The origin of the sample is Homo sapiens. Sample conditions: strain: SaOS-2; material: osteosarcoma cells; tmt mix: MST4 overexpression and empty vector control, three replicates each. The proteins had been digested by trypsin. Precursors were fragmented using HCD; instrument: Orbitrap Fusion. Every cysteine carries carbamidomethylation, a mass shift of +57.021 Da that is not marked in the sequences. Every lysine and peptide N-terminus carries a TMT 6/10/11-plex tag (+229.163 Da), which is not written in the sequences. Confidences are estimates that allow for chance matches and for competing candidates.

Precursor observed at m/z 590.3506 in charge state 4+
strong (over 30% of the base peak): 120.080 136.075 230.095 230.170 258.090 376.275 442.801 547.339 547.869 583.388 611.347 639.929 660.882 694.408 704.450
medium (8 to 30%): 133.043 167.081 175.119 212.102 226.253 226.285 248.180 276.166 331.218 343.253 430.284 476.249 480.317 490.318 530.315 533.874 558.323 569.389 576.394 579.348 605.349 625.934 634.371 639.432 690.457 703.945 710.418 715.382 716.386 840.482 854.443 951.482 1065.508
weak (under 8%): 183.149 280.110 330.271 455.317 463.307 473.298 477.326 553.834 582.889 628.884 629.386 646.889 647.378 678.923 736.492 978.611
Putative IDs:
#1 TVPKPIALEPCFGNK, 0.99
Error: -0.7 ppm | Share of listed intensity explained: 62% | Backbone bonds with an ion: 13 of 14 | Measured neutral mass: 2357.373 Da | Order taken from the database: P5-I6
Explained peaks:
| m/z | ion |
|---|---|
| 376.275 | y1 |
| 490.318 | y2 |
| 547.339 | y3 |
| 694.408 | y4 |
| 854.443 | y5 |
| 951.482 | y6 |
| 476.249 | y6(2+) |
| 611.347 | y12(3+) |
| 331.218 | b1 |
| 430.284 | b2 |
| 442.801 | b4(2+) |
| 547.869 | b6(2+) |
| 583.388 | b7(2+) |
| 639.929 | b8(2+) |
| 704.450 | b9(2+) |
| 530.315 | y3-NH3 |
| 230.095 | int PC-CO |
| 258.090 | int PC |
| 455.317 | int PK |
| 736.492 | int PKPIA |
| 120.080 | Imm-F |
| 133.043 | Imm-C(cam) |
| 230.170 | whole tag |